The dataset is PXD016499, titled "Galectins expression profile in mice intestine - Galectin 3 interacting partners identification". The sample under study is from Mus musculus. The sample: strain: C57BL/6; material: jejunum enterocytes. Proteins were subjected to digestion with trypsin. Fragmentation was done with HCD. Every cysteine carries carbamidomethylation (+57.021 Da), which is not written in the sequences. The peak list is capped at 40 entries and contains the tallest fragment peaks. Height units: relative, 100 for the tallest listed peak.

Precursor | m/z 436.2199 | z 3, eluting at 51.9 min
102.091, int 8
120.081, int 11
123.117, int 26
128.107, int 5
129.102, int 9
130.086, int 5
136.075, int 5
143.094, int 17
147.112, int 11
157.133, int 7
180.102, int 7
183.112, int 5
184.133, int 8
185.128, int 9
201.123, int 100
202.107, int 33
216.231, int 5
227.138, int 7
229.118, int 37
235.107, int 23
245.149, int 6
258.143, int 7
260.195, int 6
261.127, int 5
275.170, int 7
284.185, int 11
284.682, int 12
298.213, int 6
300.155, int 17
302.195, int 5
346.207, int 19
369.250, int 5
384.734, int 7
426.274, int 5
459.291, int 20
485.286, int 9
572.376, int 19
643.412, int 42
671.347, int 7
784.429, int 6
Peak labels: 147.11 y1+ +K, 671.35 y6+, 784.43 y7+ +L, 129.10 y1-H2O+, 130.09 y1-NH3+, 235.11 a2+, 120.08 imm F
Peptide: DFLM[Oxidation]LAQTHSK
Assignment confidence: 90%
Modified residues: oxidation on M4 | Formula: C57H91N15O18S | Theoretical neutral mass: 1305.6387 Da | Bonds covered: 3 of 10 | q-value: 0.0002 | Protein match: Oxysterol-binding protein 1 (Osbp, Q3B7Z2) | Position in protein: 276-286 | Taxon: Mus musculus | Precursor neutral mass: 1305.638 Da | Order taken from the database: D1-M4, A6-S10
Likely also present: DLAIIAQK (2+, m/z 436.27): 229.12 b2+, 275.17 y2+, 300.16 b3+, 346.21 y3+, 459.29 y4+, 572.38 y5+, 643.41 y6+